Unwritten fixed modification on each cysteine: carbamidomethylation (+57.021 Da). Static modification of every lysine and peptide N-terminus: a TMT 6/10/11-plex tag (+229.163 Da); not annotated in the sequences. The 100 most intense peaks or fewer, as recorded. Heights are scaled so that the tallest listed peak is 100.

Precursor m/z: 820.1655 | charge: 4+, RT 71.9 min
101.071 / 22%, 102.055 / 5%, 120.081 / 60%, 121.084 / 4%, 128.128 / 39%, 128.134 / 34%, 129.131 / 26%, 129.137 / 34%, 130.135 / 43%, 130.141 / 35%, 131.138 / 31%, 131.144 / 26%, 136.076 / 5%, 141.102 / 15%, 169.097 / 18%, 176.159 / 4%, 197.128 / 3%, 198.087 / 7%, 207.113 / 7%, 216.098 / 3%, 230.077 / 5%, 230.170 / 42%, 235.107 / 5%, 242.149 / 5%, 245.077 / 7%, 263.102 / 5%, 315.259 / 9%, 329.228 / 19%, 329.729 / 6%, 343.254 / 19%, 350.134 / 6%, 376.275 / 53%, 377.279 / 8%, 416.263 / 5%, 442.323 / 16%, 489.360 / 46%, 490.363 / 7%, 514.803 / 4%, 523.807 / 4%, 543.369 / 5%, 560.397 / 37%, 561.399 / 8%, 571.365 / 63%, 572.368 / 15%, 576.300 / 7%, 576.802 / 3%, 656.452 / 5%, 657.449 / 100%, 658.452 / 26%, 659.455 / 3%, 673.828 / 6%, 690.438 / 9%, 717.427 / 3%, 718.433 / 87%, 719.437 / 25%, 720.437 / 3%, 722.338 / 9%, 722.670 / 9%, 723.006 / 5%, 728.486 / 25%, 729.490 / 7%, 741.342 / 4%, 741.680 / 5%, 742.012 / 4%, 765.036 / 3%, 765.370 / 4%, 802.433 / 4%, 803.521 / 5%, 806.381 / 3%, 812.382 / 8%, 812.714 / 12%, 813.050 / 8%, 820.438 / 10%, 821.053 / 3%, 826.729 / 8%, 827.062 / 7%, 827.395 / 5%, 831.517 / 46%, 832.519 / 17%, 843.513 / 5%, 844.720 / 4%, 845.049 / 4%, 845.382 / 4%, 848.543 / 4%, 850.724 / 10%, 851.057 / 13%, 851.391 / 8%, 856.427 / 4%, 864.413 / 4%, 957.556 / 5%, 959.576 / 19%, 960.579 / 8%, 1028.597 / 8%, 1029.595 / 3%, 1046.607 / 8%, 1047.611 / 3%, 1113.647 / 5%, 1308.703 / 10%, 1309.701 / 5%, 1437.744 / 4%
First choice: IVEFLQSFDEITAMTGDGVNDAPALK with a calcium ion in place of two protons (+37.947 Da) (unlocalised)
How sure: 90%
Other contenders: none
Organism: Homo sapiens
Neutral mass: 3276.633 Da
What each peak is:
  657.449 y4
  718.433 b4
  571.365 b3
  120.081 immonium F
  376.275 y1
  831.517 b5
  489.360 y2
  130.135 reporter
  230.170 intact tag
  128.128 reporter
  560.397 y3
  130.141 reporter
  129.137 reporter
  128.134 reporter
  131.138 reporter
  658.452 y4 M+1
  129.131 reporter
  131.144 reporter
  719.437 b4 M+1
  728.486 y5
  101.071 immonium Q
  329.228 y4++
  959.576 b6
  343.254 b1
  169.097 int AP
  832.519 b5 M+1
  442.323 b2
  572.368 b3 M+1
  141.102 int AP-CO
  1308.703 b9
  690.438 a4
  315.259 a1
  960.579 b6 M+1
  561.399 y3 M+1
  1046.607 b7
  1028.597 b7-H2O
  377.279 y1 M+1
  729.490 y5 M+1
  245.077 int DE
  490.363 y2 M+1
  198.087 int QS-H2O
  207.113 int SF-CO
  329.729 y4++ M+1
  350.134 int SFD
  102.055 immonium E
  843.513 y6
  957.556 y7
  1309.701 b9 M+1
  263.102 int FD
  235.107 int SF
  803.521 a5
  230.077 int ND
  1113.647 y9
  242.149 int LQ
  543.369 a3
  121.084 immonium F M+1
  864.413 y15++
  1437.744 b10
  720.437 b4 M+2
  216.098 int QS
  1047.611 b7 M+1
  1029.595 b7-H2O M+1
  659.455 y4 M+2

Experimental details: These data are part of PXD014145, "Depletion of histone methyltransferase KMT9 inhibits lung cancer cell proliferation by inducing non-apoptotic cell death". The sample comes from Homo sapiens. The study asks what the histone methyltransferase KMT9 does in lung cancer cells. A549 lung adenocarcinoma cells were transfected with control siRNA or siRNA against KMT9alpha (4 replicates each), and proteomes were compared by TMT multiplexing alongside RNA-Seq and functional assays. The sample: strain: A549; material: cells; time: 3 days after transfection; medium: DMEM with 10% fetal calf serum; mixed conditions: siControl and siKMT9alpha knock-down, 4 replicates each. Peptides were generated by digestion with trypsin. Mass spectrometer: Q Exactive. Fragmentation method: HCD.